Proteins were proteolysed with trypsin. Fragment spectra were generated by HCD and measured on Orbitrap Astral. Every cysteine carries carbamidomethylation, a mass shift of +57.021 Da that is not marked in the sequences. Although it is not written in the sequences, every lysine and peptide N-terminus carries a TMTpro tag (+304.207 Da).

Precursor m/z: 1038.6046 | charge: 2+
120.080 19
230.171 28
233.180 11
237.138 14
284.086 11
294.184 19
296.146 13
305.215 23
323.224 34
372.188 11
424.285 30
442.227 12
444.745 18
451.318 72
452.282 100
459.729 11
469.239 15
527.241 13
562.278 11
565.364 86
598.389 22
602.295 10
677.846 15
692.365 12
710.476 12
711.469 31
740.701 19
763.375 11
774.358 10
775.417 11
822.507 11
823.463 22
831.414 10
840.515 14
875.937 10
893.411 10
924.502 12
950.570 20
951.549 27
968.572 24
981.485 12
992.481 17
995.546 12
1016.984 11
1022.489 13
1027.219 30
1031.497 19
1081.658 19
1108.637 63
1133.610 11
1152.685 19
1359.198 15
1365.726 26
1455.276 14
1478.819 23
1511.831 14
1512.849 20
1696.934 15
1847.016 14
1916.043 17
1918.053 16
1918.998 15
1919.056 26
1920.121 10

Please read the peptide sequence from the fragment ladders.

The precursor appears at m/z 1038.6046 with charge 2+; its neutral mass is 2075.195 Da.

Reading from the C-terminal end, the y series starts at water plus a proton (19.018):
y1 451.318: +432.300 = K(+304.21)
y2 598.389: +147.071 = F
y3 711.469: +113.080 = L/I
y4 840.515: +129.046 = E
y5 968.572: +128.057 = Q
y6 1081.658: +113.086 = L/I
y7 1152.685: +71.027 = A
y ion 1511.831: +359.146 = residues left unassigned
Beyond the last y ion, up to the whole peptide (MH+): 564.37 = a gap that fits F + L/I, after taking off the terminal +304.21 (order open)

b ladder (N-terminus first), start = proton (1.007):
b1 452.282: +451.275 = F with the terminal +304.21
b2 565.364: +113.082 = L/I
b ion 823.463: +258.099 = a gap consistent with E + E
b ion 924.502: +101.039 = T
b ion 995.546: +71.044 = A
b ion 1108.637: +113.091 = L/I
b ion 1365.726: +257.089 = a gap that fits C(+57.02) + P, or E + Q (order open)
b ion 1478.819: +113.093 = L/I
What is left from the last b ion to MH+ less water: 579.37 = a gap that fits F + K(+304.21) (order open)

Result: FL[258.099 Da]TALQELFK, incomplete where a mass is shown. L is written for L/I.

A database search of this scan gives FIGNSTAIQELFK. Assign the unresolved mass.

Gap 258.099 -> GNS (258.096)
Total: 2075.191 Da calculated, 2075.195 Da from the precursor.

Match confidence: very high, 99%
Annotation: immonium F at 120.080; tag ion at 305.215; internal-IGNS at 372.188; a1 at 424.285; internal-AIQE at 442.227; y1 at 451.318; b1 at 452.282; b2 at 565.364; y2 at 598.389; y3 at 711.469; y4-H2O at 822.507; b5 at 823.463; y4 at 840.515; b6 at 924.502; y5-H2O at 950.570; y5-NH3 at 951.549; y5 at 968.572; b7 at 995.546; y6 at 1081.658; b8 at 1108.637; y7 at 1152.685; b10 at 1365.726; b11 at 1478.819; y11 at 1511.831